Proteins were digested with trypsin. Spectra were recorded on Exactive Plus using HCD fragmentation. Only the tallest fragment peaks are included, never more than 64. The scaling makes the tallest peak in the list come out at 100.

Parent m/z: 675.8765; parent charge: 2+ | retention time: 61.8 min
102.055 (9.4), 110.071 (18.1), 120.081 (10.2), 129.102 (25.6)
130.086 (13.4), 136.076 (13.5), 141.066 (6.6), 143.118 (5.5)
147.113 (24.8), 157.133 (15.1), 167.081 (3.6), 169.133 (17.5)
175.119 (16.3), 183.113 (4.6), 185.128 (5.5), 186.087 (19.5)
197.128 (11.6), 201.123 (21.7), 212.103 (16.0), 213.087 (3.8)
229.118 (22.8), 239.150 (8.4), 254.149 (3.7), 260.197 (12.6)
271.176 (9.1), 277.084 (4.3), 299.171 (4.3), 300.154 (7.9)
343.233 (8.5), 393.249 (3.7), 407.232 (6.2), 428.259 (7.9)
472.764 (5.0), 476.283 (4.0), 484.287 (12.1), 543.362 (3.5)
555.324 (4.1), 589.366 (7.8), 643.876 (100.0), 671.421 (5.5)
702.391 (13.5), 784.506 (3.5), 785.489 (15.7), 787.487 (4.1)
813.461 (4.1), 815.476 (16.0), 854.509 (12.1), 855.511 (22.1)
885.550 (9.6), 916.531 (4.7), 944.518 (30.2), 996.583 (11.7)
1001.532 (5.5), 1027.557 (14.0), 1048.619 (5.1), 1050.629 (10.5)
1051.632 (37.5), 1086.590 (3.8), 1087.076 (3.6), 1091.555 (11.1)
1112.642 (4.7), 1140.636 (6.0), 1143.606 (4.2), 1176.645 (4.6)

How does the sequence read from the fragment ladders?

From precursor m/z 675.8765 and charge 2+, the neutral mass comes to 1349.738 Da.

The y ions, taken from the C-terminus, build up from water plus a proton (19.018):
y1 147.113: +128.095 = K
y2 260.197: +113.084 = L/I
y3 407.232: +147.035 = M(+15.99)
How far from the last y ion to MH+? 943.51 = a gap that this step does not resolve

b ladder, starting at 1.007 for a proton, read from the N-terminus:
b? 484.287: +483.280 = a gap that this step does not resolve
b? 555.324: +71.037 = A
b? 702.391: +147.067 = F
b? 815.476: +113.085 = L/I
b? 944.518: +129.042 = E
b? 1091.555: +147.037 = M(+15.99)
Remaining mass between the last b ion and MH+ - H2O: 241.18 = maybe K + L/I; order not shown

Together the steps give [483.280]AFLEM[+15.9949]LK, with each open stretch written as its mass. Any L could be I.

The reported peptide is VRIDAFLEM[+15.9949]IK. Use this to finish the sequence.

483.280 = VRID (calculated 483.281)
The whole peptide comes to 1349.738 Da, against 1349.738 measured.

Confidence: 0.99
Marked peaks: 102.055: E immonium | 120.081: F immonium | 129.102: y1-H2O | 130.086: y1-NH3 | 147.113: y1 | 239.150: b2-NH3 | 260.197: y2 | 300.154: internal IDA | 343.233: y3-CH4SO | 407.232: y3 | 472.764: b8^2 | 484.287: b4 | 555.324: b5 | 643.876: p-CH4SO^2 | 702.391: b6 | 787.487: a7 | 815.476: b7 | 944.518: b8 | 1027.557: b9-CH4SO | 1091.555: b9 | 1140.636: b10-CH4SO